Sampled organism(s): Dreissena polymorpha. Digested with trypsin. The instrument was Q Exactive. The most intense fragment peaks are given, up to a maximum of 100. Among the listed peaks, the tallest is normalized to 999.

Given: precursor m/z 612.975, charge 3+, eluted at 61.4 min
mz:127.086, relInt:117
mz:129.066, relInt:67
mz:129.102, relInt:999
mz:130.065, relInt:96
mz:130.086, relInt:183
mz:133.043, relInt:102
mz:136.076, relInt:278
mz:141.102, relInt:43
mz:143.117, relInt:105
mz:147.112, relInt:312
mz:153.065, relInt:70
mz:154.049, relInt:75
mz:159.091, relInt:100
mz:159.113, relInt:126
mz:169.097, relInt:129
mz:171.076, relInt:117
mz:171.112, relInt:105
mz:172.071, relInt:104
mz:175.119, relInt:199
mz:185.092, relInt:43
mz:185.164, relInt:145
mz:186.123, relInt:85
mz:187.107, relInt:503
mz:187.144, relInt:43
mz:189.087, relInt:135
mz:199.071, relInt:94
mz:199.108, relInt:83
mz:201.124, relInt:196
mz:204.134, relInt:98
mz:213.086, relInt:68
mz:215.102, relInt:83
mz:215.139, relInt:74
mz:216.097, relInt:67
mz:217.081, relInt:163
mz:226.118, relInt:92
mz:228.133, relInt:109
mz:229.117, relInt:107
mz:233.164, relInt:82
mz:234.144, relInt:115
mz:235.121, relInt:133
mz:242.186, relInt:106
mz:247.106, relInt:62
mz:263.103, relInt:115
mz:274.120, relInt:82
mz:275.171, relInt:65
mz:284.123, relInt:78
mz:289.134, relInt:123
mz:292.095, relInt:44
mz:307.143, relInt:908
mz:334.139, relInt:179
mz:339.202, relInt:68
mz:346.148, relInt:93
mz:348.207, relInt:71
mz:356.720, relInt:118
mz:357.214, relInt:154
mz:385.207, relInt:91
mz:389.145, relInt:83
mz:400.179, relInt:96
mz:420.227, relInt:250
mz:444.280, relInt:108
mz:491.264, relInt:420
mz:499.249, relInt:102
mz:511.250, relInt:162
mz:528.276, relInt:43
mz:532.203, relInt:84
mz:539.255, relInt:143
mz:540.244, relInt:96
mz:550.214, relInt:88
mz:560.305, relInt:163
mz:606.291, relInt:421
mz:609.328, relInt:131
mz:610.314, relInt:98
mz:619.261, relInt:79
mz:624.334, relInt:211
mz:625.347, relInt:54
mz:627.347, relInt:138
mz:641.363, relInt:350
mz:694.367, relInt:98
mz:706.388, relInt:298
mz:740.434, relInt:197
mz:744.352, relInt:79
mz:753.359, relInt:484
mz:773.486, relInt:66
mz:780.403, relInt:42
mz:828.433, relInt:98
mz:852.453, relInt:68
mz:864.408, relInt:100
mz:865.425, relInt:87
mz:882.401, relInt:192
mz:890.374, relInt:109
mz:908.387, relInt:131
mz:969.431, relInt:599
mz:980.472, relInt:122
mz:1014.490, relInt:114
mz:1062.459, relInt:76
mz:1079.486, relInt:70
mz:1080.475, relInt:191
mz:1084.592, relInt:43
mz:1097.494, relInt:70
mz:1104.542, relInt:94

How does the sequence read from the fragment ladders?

From precursor m/z 612.975 and charge 3+, the neutral mass comes to 1835.903 Da.

Take water plus a proton (19.018) as the start and read the y series from the C-terminus:
y1 147.112: +128.094 = K
y2 307.143: +160.031 = C(+57.02)
y3 420.227: +113.084 = L/I
y4 491.264: +71.037 = A
y5 606.291: +115.027 = D
y6 753.359: +147.068 = F
y7 882.401: +129.042 = E
y8 969.431: +87.030 = S
y9 1097.494: +128.063 = Q
Going from the last y ion to the whole peptide (MH+): 739.42 = a stretch that the mass alone does not identify

From the N-terminus, the b series, with one proton (1.007) as its origin:
b2 242.186: +241.179 = tentatively K + L/I, order unknown
b3 357.214: +115.028 = D
b(n) 641.363: +284.149 = tentatively Q + R, order unknown
b(n) 740.434: +99.071 = V

Together the steps give <gap 241.179>D<gap 284.149>VQSEFDALC(+57.02)K, with each open stretch written as its mass. Read L as L or I.

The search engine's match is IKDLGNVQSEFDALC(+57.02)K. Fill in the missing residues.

The gap of 241.179 is IK, calculated 241.179.
The gap of 284.149 is LGN, calculated 284.148.
Whole peptide: calculated 1835.909 Da, measured 1835.903.

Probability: 0.99
Ions assigned:
mz,ion
129.10,y(1)-H2O
130.09,y(1)-NH3
133.04,C(cam) immonium
147.11,y(1)
242.19,b(2)
289.13,y(2)-H2O
307.14,y(2)
334.14,int. FDA
339.20,b(3)-H2O
357.21,b(3)
400.18,int. DLGN
420.23,y(3)
491.26,y(4)
540.24,y(9)-H2O++
606.29,y(5)
624.33,b(6)-NH3
641.36,b(6)
740.43,b(7)
753.36,y(6)
882.40,y(7)
969.43,y(8)
1079.49,y(9)-H2O
1080.48,y(9)-NH3
1097.49,y(9)